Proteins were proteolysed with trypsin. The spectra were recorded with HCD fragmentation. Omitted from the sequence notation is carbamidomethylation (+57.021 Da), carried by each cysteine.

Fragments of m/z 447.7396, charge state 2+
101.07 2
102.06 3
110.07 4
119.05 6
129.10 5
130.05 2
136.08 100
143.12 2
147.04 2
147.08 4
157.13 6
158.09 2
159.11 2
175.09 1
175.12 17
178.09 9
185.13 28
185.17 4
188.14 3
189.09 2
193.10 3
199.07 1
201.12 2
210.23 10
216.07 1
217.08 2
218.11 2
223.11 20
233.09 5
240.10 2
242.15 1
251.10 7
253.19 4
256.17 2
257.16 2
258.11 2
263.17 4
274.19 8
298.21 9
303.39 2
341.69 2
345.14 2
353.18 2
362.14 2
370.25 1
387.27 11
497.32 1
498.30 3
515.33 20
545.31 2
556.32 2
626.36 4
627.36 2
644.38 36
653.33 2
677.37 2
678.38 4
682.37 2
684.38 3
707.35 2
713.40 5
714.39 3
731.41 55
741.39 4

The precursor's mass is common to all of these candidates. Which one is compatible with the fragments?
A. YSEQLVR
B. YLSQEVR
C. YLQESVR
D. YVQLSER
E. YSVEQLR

YSEQLVR, choice A. b and y ions matched: 7 for A, 3 for B, 3 for C, 2 for D and 5 for E.

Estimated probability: 0.99
Explained peaks:
- 101.07: Q immonium
- 102.06: E immonium
- 136.08: Y immonium
- 158.09: y1-NH3
- 175.12: y1
- 189.09: SE-CO internal
- 199.07: SE-H2O internal
- 217.08: SE internal
- 223.11: a2
- 233.09: b2-H2O
- 240.10: EQ-H2O internal
- 242.15: QL internal
- 251.10: b2
- 257.16: y2-NH3
- 258.11: EQ internal
- 274.19: y2
- 345.14: SEQ internal
- 362.14: b3-H2O
- 370.25: y3-NH3
- 387.27: y3
- 497.32: y4-H2O
- 498.30: y4-NH3
- 515.33: y4
- 626.36: y5-H2O
- 644.38: y5
- 713.40: y6-H2O
- 714.39: y6-NH3
- 731.41: y6